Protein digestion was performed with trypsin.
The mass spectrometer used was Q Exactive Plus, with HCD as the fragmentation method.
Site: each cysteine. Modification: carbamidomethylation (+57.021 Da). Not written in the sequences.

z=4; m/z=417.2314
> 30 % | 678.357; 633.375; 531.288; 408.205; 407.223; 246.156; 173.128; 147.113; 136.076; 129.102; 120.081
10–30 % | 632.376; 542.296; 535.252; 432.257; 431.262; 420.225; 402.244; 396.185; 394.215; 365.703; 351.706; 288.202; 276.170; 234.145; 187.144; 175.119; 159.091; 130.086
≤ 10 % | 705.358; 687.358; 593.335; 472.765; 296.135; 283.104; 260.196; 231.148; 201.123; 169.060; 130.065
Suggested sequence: TGHALLHTLYQGNLK
Estimated confidence: high
PTMs: none
Formula: C75H120N22O21
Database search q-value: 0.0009
Stretches of unproven order: T1-H3, A4-L6, T8-L9, Y10-Q11, G12-N13
Peak identities:
y1-H2O 129.102
imm Y 136.076
y1 147.113
b8-H2O^2 407.223
y1-NH3 130.086
y5-NH3 542.296
y4 431.262
b7^2 365.703
y2 260.196
b9^2 472.765
b6 593.335
b3 296.135
y6-NH3 705.358